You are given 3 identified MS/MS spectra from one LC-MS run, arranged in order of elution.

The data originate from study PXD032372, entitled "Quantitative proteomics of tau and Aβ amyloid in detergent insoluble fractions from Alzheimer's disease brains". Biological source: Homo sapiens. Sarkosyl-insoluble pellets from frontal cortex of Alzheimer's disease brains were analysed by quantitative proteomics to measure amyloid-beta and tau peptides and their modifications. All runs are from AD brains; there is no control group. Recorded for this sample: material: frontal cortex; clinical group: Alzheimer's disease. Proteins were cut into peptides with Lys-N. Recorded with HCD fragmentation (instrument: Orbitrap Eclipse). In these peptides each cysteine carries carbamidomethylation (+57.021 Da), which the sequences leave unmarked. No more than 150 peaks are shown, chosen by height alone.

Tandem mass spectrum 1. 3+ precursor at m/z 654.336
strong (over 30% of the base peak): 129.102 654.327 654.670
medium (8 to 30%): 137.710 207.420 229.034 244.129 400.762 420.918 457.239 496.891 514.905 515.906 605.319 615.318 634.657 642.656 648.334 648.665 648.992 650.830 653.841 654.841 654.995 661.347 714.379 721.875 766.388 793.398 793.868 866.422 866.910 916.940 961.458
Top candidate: KTAEAGGVTGKGQDGIGSKAE - 90%
Elemental formula: C80H137N25O32
Calculated monoisotopic mass: 1959.9861 Da
Cleavages seen: 7 of 20
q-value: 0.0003
Taxon: Homo sapiens
Matched peaks: 615.32 = b7, 648.33 = parent-H2O+++, 648.67 = parent-H2O+++ isotope, 650.83 = b14++, 661.35 = y7, 714.38 = b8, 721.88 = y16-H2O++, 766.39 = y17++, 866.42 = y19++, 916.94 = y20++, 961.46 = y10

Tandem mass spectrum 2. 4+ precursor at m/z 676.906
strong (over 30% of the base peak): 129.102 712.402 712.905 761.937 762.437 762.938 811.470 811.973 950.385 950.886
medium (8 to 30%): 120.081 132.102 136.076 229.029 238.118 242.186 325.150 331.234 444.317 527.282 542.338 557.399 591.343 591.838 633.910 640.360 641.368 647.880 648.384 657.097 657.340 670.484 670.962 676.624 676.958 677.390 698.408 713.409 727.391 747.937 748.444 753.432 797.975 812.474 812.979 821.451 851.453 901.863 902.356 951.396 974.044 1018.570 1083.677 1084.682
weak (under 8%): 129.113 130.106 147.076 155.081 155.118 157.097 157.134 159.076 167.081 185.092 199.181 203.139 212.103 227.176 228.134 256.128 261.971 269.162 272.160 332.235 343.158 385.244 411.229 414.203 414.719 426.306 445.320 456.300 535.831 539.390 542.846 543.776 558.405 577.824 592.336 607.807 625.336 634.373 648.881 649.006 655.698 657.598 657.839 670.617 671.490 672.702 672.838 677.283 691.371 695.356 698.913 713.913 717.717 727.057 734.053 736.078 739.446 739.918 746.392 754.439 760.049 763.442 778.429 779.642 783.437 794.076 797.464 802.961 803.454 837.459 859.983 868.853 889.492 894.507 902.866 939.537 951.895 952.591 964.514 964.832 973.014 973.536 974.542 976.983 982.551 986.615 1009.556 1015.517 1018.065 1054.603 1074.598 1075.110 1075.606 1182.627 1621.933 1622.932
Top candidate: KLTIQNRQAQIEVVPSASALIIKAL - 99%
Elemental formula: C121H214N34O35
Calculated monoisotopic mass: 2703.6011 Da
Cleavages seen: 15 of 24
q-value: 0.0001
Taxon: Homo sapiens
Matched peaks: 129.11 = imm. R, 132.10 = y1, 157.10 = int. PS-CO, 159.08 = int. SA, 167.08 = int. PS-H2O, 185.09 = int. PS, 199.18 = int. LI-CO, 203.14 = y2, 227.18 = int. LI, 238.12 = int. PSA-H2O, 242.19 = b2, 256.13 = int. PSA, 272.16 = int. SAL, 331.23 = y3, 332.24 = y3 isotope, 343.16 = int. PSAS, 385.24 = int. SALI, 426.31 = y4-H2O, 444.32 = y4, 445.32 = y4 isotope, 527.28 = int. PSASAL, 542.34 = y11++, 557.40 = y5, 558.41 = y5 isotope, 591.34 = b10++, 647.88 = b11++, 648.38 = b11++ isotope, 648.88 = b11++ 2nd isotope, 670.48 = y6, 671.49 = y6 isotope, 698.41 = b6, 712.40 = b12++, 712.91 = b12++ isotope, 713.41 = b12++ 2nd isotope, 713.91 = b12++ 3rd isotope, 753.43 = b13-NH3++, 761.94 = b13++, 762.44 = b13++ isotope, 762.94 = b13++ 2nd isotope, 763.44 = b13++ 3rd isotope, 802.96 = b14-NH3++, 811.47 = b14++, 811.97 = b14++ isotope, 812.47 = b14++ 2nd isotope, 812.98 = b14++ 3rd isotope, 859.98 = b15++, 894.51 = b16-H2O++, 973.54 = b18-H2O++, 974.04 = b18-H2O++ isotope, 974.54 = b18-H2O++ 2nd isotope, 982.55 = b18++, 986.62 = y10, 1009.56 = b19-NH3++, 1018.07 = b19++, 1018.57 = b19++ isotope, 1074.60 = b20++, 1083.68 = y11, 1084.68 = y11 isotope, 1621.93 = b14, 1622.93 = b14 isotope

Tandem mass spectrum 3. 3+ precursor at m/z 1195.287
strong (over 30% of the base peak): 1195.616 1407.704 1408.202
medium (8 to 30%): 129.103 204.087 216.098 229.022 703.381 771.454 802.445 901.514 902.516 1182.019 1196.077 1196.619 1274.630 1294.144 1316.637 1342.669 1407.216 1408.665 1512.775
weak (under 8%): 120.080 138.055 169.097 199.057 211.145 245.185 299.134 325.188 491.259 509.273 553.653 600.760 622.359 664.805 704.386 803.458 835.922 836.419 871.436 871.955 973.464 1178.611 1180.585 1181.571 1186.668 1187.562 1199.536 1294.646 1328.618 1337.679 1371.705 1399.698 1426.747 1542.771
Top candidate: KCSTLLVVGDNSPAVEAVVECNSRLNPINTTLL - 90%
Elemental formula: C152H259N43O52S2
Calculated monoisotopic mass: 3582.8386 Da
Cleavages seen: 9 of 32
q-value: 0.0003
Taxon: Homo sapiens
Matched peaks: 245.19 = y2, 299.13 = int. NSP, 325.19 = int. LNP, 703.38 = b6, 704.39 = b6 isotope, 771.45 = y7, 802.45 = b7, 835.92 = b16++, 836.42 = b16++ isotope, 871.44 = b17++, 901.51 = b8, 902.52 = b8 isotope, 1274.63 = b12, 1371.71 = b13, 1407.22 = b26++